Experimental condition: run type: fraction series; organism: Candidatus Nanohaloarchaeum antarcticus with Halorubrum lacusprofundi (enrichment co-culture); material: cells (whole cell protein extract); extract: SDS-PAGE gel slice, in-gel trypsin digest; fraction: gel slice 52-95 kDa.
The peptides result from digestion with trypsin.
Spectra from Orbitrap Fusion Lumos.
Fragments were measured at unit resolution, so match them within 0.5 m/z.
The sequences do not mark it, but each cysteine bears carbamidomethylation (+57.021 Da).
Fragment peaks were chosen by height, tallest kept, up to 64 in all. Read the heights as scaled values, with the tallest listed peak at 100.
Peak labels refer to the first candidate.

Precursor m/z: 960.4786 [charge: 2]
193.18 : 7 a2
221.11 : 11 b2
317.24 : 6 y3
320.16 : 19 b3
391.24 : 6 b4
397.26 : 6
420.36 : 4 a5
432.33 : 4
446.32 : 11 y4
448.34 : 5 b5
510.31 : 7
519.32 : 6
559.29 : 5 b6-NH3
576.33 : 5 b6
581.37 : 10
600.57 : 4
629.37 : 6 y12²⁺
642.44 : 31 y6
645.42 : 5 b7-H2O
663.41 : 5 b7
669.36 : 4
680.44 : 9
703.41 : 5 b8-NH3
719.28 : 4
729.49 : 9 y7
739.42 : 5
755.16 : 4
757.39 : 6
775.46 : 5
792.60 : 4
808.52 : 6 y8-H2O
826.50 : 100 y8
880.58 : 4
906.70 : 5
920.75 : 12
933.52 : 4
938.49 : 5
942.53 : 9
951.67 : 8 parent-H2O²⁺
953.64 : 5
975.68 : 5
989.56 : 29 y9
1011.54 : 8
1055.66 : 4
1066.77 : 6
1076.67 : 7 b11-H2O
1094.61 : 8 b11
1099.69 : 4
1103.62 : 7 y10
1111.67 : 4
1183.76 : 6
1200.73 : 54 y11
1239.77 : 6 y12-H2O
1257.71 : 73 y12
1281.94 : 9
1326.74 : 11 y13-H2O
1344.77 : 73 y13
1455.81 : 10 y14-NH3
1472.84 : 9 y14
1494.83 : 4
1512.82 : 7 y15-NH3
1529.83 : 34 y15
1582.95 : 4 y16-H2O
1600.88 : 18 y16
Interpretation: GYVAGQSGPNYPSPVEAVK
Certainty: 99%
Modifications: none | Calculated mass: 1918.9425 Da | Intensity explained: 78% | Neutral mass: 1918.943 Da | Order not shown by the fragments: G1-Y2, P14-V15, A17-K19